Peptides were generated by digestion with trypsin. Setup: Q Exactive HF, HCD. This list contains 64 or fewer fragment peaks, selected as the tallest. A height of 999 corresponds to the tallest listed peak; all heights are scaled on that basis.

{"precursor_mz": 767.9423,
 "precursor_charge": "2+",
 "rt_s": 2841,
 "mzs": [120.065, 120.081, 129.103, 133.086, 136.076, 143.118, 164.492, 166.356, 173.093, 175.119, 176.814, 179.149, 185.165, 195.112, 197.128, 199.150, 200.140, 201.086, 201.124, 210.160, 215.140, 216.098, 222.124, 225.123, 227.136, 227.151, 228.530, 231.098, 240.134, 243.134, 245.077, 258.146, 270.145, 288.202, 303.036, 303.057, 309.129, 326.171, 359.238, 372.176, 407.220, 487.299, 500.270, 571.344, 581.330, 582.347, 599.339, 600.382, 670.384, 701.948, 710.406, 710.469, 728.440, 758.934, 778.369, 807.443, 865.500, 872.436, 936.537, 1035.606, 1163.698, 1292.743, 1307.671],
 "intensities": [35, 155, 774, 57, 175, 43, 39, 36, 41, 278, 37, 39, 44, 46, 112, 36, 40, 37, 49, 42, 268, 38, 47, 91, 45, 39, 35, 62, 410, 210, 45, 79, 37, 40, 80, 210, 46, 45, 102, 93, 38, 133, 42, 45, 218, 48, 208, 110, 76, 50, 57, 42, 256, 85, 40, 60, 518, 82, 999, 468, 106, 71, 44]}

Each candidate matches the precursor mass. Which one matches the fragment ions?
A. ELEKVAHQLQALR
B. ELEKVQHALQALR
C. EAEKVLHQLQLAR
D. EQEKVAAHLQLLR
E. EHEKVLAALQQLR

ELEKVAHQLQALR, listed as A.

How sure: firm, 99%
Peak annotations: 175.119 y1, 215.140 a2, 225.123 b2-H2O, 240.134 int. EK-H2O, 243.134 b2, 258.146 int. EK, 288.202 y2, 359.238 y3, 372.176 b3, 487.299 y4, 500.270 b4, 571.344 a5, 581.330 b5-H2O, 582.347 y10²⁺, 599.339 b5, 600.382 y5, 728.440 y6, 758.934 parent-H2O²⁺, 865.500 y7, 936.537 y8, 1035.606 y9, 1163.698 y10, 1292.743 y11